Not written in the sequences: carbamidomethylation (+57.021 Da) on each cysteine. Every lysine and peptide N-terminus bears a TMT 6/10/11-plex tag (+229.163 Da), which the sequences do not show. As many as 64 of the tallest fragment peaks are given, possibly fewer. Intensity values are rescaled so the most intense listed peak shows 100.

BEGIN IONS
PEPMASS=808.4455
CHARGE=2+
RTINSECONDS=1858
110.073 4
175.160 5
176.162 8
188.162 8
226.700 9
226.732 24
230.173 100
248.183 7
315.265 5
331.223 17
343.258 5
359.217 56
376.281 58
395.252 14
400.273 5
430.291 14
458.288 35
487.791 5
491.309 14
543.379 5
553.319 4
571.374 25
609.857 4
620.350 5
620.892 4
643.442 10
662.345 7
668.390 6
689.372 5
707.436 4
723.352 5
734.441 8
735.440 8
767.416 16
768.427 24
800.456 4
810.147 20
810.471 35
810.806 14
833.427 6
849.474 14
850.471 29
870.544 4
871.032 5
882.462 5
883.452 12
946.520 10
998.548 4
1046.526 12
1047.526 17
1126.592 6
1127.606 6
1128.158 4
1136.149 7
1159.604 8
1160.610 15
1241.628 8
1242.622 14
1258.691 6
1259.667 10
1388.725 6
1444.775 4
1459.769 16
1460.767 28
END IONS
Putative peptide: EVLYDFEDK
Confidence: 99%
Mods: only the fixed ones
Calculated mass: 1614.8547 Da
Cleavages seen: 8 of 8
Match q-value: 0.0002
Measured neutral mass: 1614.876 Da
Peak identities:
mz,ion
376.281,y1
491.309,y2
620.350,y3
767.416,y4
882.462,y5
359.217,b1
458.288,b2
571.374,b3
734.441,b4
849.474,b5
331.223,a1
430.291,a2
543.379,a3
230.173,cleaved tag

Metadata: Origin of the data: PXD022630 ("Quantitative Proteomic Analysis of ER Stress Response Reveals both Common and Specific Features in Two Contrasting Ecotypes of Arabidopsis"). The sample material stems from Arabidopsis thaliana. Proteolytic enzyme: trypsin. These are HCD spectra acquired on Q Exactive.